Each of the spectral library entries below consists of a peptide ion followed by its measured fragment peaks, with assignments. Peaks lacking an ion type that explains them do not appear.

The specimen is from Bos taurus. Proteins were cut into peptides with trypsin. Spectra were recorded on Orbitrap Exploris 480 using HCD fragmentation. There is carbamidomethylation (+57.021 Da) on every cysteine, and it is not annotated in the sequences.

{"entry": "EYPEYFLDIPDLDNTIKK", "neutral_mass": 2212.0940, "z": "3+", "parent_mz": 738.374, "peaks": [[120.08, 37, "imm. F"], [129.10, 33, "y1-H2O"], [130.09, 7, "y1-NH3"], [136.08, 47, "imm. Y"], [147.11, 15, "y1"], [185.09, 7, "internal PD-CO"], [187.14, 8, "internal TI-CO"], [197.13, 5, "internal TI-H2O"], [199.11, 14, "internal PE-CO"], [201.12, 7, "internal LD-CO"], [213.09, 10, "internal PD"], [215.14, 6, "internal TI"], [227.10, 47, "internal PE"], [229.12, 9, "internal LD"], [233.16, 6, "internal FL-CO"], [261.16, 5, "internal FL"], [265.12, 74, "a2"], [275.10, 6, "b2-H2O"], [275.21, 9, "y2"], [283.14, 7, "internal YF-CO"], [293.11, 8, "b2"], [311.14, 11, "internal YF"], [326.17, 6, "internal DIP"], [362.17, 6, "a3"], [372.16, 5, "b3-H2O"], [376.19, 12, "internal FLD"], [390.17, 33, "b3"], [441.20, 8, "internal DIPD"], [522.29, 54, "y9(2+)"], [537.23, 14, "internal PEYF"], [539.25, 10, "internal YFLD"], [603.38, 9, "y5"], [650.32, 10, "internal PEYFL"], [656.29, 5, "internal PDLDNT"], [718.41, 9, "y6"], [765.35, 55, "internal PEYFLD"], [831.49, 16, "y7"], [946.52, 18, "y8"], [1026.55, 6, "y9-NH3"], [1043.57, 100, "y9"], [1156.66, 7, "y10"], [1271.68, 15, "y11"], [1384.78, 6, "y12"], [1385.78, 6, "y12 isotope"], [1531.85, 5, "y13"]]}
ID confidence: 0.99

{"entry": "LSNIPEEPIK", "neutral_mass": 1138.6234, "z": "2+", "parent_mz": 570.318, "peaks": [[129.10, 52, "y1-H2O"], [130.09, 25, "y1-NH3"], [147.11, 49, "y1"], [173.13, 15, "a2"], [183.11, 9, "b2-H2O"], [201.12, 16, "b2"], [260.20, 17, "y2"], [297.16, 16, "b3-H2O"], [315.17, 23, "b3"], [356.14, 13, "internal PEE"], [357.25, 37, "y3"], [468.28, 8, "y4-H2O"], [486.29, 12, "y4"], [712.39, 100, "y6"], [825.47, 8, "y7"], [939.52, 9, "y8"], [1026.55, 13, "y9"]]}
ID confidence: 0.99

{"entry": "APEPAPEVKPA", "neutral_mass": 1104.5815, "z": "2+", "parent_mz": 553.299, "peaks": [[141.10, 70, "a2"], [169.10, 83, "b2"], [187.11, 100, "y2"], [270.14, 17, "a3"], [280.13, 8, "b3-H2O"], [298.14, 35, "b3"], [315.20, 17, "y3"], [320.69, 33, "y6(2+)"], [326.17, 45, "internal PEV"], [395.19, 24, "b4"], [397.21, 7, "internal APEV"], [404.73, 14, "y8(2+)"], [454.27, 38, "internal PEVK"], [466.23, 8, "b5"], [494.26, 29, "internal PAPEV"], [525.31, 7, "y5-H2O"], [622.36, 32, "y6-H2O"], [640.37, 40, "y6"], [711.41, 8, "y7"], [791.39, 7, "b8"], [808.46, 48, "y8"], [919.49, 12, "b9"], [937.50, 9, "y9"]]}
ID confidence: 0.99